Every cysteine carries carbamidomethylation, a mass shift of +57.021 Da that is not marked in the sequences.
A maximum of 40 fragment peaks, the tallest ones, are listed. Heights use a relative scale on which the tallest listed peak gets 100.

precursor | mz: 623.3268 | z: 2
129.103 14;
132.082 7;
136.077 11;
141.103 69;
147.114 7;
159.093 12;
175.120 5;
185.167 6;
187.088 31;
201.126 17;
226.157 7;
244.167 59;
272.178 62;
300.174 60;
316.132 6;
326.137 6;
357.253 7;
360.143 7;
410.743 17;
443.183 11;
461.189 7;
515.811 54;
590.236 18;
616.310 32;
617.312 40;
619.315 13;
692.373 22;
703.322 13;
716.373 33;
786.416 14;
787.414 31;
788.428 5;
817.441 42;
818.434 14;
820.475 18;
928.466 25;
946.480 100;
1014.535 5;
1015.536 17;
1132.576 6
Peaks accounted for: 147.11 is y_1 | 244.17 is y_2 | 357.25 is y_3 | 817.44 is y_7 | 946.48 is y_8 | 300.17 is b_2 | 129.10 is y_1-H2O | 226.16 is y_2-H2O | 928.47 is y_8-H2O | 272.18 is a_2 | 316.13 is int. WQ[Deamidated] | 360.14 is int. TEE | 461.19 is int. Q[Deamidated]TTE | 159.09 is W immonium
Potential peptides:
1. LWQ[Deamidated]TTEEIPK 0.99
Precursor mass error: +8.2 ppm; Source protein: Large ribosomal subunit protein mL37 (MRPL37, Q9BZE1); Neutral mass: 1244.639 Da; Order not shown by the fragments: L1-W2, T4-E7

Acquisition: Source species: Homo sapiens. Protease used: trypsin. Fragmentation type: HCD.